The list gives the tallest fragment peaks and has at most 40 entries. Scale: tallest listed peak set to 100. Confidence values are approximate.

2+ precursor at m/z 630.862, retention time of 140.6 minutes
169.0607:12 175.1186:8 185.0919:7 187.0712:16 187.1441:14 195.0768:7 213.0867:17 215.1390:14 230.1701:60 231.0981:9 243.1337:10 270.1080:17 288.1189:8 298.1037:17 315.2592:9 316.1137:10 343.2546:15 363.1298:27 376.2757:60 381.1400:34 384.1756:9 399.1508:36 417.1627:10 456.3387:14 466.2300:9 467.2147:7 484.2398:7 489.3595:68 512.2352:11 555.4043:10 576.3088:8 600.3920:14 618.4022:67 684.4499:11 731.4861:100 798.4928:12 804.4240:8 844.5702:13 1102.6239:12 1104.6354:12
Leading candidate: EGETIIELK[TMT6plex], 0.90
Modified residues: a TMT 6/10/11-plex tag on K9; Formula: C53[13C]4H98N11[15N]O19; Calculated monoisotopic mass: 1259.7176 Da; Species: Homo sapiens; Precursor neutral mass: 1259.709 Da; Order not shown by the fragments: E1-G2
Matched peaks: y1 = 376.28, y2 = 489.36, y3 = 618.40, y4 = 731.49, y5 = 844.57, b2 = 187.07, b3 = 316.11, b4 = 417.16, y3-H2O = 600.39, b2-H2O = 169.06, b3-H2O = 298.10, b4-H2O = 399.15, b5-H2O = 512.24, a3 = 288.12, internal TI-CO = 187.14, internal ET-H2O = 213.09, internal TI = 215.14, internal ET = 231.10, internal IE = 243.13, whole tag = 230.17

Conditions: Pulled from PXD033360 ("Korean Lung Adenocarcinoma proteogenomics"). The sample material stems from Homo sapiens. Experimental condition: material: lung tissue; clinical group: never-smoker lung adenocarcinoma without EGFR or ALK alteration; extract: tryptic peptides, high-pH reversed-phase fraction, global proteome; fraction: 15. Enzymatic digestion was performed using trypsin. Instrument and fragmentation method: Q Exactive, HCD.